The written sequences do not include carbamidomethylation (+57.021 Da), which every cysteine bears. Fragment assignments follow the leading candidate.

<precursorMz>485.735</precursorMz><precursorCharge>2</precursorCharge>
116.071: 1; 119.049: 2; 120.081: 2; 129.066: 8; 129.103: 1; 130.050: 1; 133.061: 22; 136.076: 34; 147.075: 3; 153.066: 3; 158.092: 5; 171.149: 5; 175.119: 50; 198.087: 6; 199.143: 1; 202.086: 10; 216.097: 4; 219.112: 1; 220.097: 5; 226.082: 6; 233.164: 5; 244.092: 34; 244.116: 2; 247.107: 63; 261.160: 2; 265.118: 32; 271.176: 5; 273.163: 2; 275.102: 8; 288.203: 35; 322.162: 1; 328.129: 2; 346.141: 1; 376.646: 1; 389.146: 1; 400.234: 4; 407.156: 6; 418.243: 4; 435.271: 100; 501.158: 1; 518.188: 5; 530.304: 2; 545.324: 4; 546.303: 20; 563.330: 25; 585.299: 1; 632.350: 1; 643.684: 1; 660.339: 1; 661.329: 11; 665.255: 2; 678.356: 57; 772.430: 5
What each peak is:
435.271: y3
678.356: y5
175.119: y1
288.203: y2
136.076: imm(Y)
244.092: int. N(+0.98)Q
265.118: a2
563.330: y4
546.303: y4-NH3
661.329: y5-NH3
275.102: b2-H2O
407.156: int. YN(+0.98)Q
518.188: b4-H2O
158.092: y1-NH3
271.176: y2-NH3
233.164: int. FL-CO
418.243: y3-NH3
216.097: int. N(+0.98)Q-CO
261.160: int. FL
120.081: imm(F)
665.255: b5-H2O
Candidates, best first:
1. EYN(+0.98)QFLR | 95%
Mods: deamidation on N3 | Bond coverage: 5 of 6 | Measured neutral mass: 969.455 Da

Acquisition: The specimen is from Homo sapiens. Digestion: trypsin. Fragmented by HCD.